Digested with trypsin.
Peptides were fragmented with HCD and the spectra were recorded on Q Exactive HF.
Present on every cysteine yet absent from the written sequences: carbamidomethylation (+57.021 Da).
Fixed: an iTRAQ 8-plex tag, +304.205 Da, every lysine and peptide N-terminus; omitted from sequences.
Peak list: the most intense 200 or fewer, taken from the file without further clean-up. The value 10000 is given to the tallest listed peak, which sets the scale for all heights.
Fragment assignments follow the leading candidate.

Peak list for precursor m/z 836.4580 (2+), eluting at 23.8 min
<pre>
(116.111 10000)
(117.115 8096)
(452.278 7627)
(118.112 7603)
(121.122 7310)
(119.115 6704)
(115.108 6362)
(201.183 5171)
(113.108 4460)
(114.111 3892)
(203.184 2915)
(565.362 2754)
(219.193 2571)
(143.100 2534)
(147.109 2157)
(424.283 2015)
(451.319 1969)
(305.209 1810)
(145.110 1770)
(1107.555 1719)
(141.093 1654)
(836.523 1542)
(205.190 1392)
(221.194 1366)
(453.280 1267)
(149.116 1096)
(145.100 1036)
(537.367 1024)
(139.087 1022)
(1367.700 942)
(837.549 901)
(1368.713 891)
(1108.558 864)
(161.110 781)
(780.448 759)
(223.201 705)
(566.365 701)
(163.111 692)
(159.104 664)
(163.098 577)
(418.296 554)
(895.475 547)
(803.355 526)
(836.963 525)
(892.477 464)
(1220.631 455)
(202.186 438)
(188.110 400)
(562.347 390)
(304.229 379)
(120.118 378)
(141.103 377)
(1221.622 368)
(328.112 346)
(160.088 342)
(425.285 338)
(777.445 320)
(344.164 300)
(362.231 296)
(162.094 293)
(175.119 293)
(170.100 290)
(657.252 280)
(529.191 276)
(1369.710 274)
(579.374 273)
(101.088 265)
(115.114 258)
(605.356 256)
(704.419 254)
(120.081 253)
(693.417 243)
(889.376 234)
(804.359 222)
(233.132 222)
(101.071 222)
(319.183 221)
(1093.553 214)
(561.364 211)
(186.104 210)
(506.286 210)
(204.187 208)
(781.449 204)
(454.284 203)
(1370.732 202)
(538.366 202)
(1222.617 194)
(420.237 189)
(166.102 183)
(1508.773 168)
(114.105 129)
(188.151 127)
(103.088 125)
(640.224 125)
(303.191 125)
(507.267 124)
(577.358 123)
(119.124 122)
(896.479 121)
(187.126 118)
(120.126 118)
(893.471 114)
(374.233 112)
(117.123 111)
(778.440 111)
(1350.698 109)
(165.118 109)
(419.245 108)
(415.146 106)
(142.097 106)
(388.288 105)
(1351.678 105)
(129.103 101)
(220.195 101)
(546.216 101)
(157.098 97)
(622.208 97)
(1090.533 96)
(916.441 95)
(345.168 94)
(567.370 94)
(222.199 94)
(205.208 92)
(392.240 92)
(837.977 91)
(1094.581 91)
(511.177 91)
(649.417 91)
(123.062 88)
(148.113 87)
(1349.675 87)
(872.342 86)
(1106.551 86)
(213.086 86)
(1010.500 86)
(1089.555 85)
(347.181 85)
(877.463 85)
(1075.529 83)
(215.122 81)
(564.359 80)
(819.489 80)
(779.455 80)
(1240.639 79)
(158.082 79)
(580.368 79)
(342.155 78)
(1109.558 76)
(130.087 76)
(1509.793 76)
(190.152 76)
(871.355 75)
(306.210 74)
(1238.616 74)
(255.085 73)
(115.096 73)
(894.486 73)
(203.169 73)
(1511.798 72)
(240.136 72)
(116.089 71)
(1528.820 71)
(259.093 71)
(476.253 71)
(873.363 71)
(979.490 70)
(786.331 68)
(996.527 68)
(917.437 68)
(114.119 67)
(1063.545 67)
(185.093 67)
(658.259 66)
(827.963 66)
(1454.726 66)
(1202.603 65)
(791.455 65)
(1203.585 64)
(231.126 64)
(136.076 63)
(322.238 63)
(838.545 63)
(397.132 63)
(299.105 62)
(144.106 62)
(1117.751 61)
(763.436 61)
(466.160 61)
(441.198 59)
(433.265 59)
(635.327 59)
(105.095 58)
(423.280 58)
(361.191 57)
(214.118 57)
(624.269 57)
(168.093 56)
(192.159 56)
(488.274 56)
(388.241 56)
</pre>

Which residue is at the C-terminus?
The residue is lysine (K).

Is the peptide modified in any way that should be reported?
No reportable modification.

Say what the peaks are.
101.07: imm Q
113.11: tag reporter
114.11: tag reporter
114.11: tag reporter
114.12: tag reporter
115.11: tag reporter
115.11: tag reporter
116.11: tag reporter
117.12: tag reporter
118.11: tag reporter
119.12: tag reporter
120.12: tag reporter
121.12: tag reporter
305.21: tag ion
306.21: tag ion iso1
328.11: internal PDD
415.15: internal PDDS
424.28: a_1
425.29: a_1 iso1
441.20: internal LPDD
451.32: y_1
452.28: b_1
453.28: b_1 iso1
454.28: b_1 iso2
537.37: a_2
538.37: a_2 iso1
561.36: y_2-H2O
562.35: y_2-NH3
565.36: b_2
566.37: b_2 iso1
567.37: b_2 iso2
579.37: y_2
693.42: y_3
777.45: b_4
780.45: y_4
781.45: y_4 iso1
877.46: y_5-H2O
892.48: b_5
895.48: y_5
896.48: y_5 iso1
979.49: b_6
1010.50: y_6
1075.53: b_7-H2O
1089.56: y_7-H2O
1090.53: y_7-NH3
1093.55: b_7
1107.56: y_7
1108.56: y_7 iso1
1109.56: y_7 iso2
1203.59: b_8-H2O
1220.63: y_8

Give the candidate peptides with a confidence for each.
FLPDDSNQK 0.99

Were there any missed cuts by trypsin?
It has none.

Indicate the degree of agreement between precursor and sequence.
-4.5 ppm, based on a calculated m/z of 836.4617.